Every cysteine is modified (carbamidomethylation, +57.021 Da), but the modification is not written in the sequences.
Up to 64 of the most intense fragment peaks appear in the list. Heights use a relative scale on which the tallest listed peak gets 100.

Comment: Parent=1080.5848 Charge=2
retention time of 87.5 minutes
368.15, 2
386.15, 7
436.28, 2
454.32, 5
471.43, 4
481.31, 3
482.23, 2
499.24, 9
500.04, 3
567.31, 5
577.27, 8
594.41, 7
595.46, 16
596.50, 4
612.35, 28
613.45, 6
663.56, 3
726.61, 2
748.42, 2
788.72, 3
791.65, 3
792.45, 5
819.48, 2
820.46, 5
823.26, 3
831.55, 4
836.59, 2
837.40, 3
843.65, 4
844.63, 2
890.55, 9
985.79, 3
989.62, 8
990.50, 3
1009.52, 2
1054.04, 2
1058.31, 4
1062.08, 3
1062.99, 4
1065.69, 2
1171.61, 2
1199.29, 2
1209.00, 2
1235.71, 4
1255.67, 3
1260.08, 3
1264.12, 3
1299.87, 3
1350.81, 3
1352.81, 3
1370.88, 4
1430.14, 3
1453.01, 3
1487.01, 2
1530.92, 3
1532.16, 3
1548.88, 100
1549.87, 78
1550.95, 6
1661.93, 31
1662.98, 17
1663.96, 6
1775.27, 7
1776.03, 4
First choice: ATNVILPTDFVVVECLLEK
Probability: 99%
Elemental formula: C98H162N22O30S; Monoisotopic mass: 2159.1548 Da; Explained intensity: 74%; Backbone bonds with an ion: 9 of 18; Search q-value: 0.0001; Protein: TRUD domain-containing protein (TB927.1.1600, Q4GZ59); Organism: Trypanosoma brucei; Observed mass: 2159.155 Da; Order not fixed by the main ion series: A1-V4, F10-V11, E14-K19
Ions assigned: 1548.88 y13 | 1549.87 y13 iso1 | 1661.93 y14 | 612.35 b6 | 1662.98 y14 iso1 | 595.46 b6-NH3 | 499.24 b5 | 890.55 y7 | 989.62 y8 | 594.41 b6-H2O | 386.15 b4 | 613.45 b6 iso1 | 792.45 b8-H2O | 471.43 a5 | 596.50 b6-NH3 iso1 | 1235.71 y10 | 831.55 y14 2+ | 791.65 y6 | 990.50 y8 iso1 | 1350.81 y11 | 481.31 b5-H2O | 1352.81 b13-NH3 | 1530.92 y13-H2O | 1171.61 b11 | 368.15 b4-H2O | 726.61 y12 2+

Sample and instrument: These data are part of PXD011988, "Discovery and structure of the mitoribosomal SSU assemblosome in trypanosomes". Species of origin: Trypanosoma brucei brucei TREU927. The sample: strain: TREU927; material: affinity-purified mitoribosomal small subunit assembly intermediate. The sample was digested using trypsin. Measured on LTQ Orbitrap Elite. The fragment scans are low resolution (about ±0.5 m/z).